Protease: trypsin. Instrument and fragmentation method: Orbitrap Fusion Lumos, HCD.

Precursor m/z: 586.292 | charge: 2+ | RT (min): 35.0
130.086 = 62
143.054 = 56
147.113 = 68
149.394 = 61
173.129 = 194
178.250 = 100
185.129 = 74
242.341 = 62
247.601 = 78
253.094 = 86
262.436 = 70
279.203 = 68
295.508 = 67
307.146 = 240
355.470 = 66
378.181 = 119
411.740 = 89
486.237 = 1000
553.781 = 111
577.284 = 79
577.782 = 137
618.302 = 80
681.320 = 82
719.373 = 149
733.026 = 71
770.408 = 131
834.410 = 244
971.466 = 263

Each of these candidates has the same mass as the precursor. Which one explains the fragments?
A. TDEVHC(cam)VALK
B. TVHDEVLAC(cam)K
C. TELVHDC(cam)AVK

Choice B (TVHDEVLAC(cam)K). Matches among the b and y ions: 1 for A, 8 for B and 1 for C.

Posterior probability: 99%
Peak labels: 147.113 = y1 | 307.146 = y2 | 378.181 = y3 | 719.373 = y6 | 834.410 = y7 | 971.466 = y8 | 486.237 = y8 2+ | 681.320 = b6 | 130.086 = y1-NH3 | 173.129 = a2 | 577.284 = p-H2O 2+ | 577.782 = p-NH3 2+ | 185.129 = internal LA | 253.094 = internal HD